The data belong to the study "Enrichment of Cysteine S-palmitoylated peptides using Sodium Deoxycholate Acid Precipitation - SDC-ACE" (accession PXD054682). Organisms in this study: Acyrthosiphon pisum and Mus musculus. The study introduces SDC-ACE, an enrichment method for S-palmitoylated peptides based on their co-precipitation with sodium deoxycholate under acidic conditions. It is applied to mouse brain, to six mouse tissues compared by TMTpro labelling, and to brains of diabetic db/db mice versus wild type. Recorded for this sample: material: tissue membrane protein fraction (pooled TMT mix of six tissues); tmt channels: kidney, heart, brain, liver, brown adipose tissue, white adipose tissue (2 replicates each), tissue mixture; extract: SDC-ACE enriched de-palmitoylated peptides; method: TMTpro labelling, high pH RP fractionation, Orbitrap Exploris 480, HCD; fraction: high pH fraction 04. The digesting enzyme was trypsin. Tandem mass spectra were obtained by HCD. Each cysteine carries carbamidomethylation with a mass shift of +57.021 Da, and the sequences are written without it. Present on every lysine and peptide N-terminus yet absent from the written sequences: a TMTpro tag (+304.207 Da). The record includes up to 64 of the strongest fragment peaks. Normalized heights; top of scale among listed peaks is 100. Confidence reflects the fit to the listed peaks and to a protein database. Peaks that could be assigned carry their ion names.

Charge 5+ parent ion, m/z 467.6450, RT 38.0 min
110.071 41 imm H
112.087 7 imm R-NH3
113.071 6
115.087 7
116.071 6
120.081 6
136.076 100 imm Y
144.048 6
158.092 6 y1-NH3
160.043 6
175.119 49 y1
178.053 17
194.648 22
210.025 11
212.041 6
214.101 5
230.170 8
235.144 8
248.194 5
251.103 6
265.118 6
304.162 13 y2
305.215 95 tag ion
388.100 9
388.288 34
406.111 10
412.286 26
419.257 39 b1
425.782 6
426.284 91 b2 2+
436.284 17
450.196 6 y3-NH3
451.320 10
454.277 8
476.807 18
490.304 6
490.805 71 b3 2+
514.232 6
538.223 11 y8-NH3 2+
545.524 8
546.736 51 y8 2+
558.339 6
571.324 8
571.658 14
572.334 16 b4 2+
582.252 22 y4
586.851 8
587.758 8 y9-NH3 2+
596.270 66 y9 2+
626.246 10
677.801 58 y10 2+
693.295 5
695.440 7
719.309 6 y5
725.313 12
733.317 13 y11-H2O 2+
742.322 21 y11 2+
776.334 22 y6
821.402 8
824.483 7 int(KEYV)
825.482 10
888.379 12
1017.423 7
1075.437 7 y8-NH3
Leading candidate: NKEYVCRGHDYER
Match probability: 99%
Modifications: only the fixed ones; Monoisotopic mass: 2333.1832 Da; Matched intensity: 67%; Bond coverage: 10 of 12; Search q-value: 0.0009; Order taken from the database: C6-R7, D10-Y11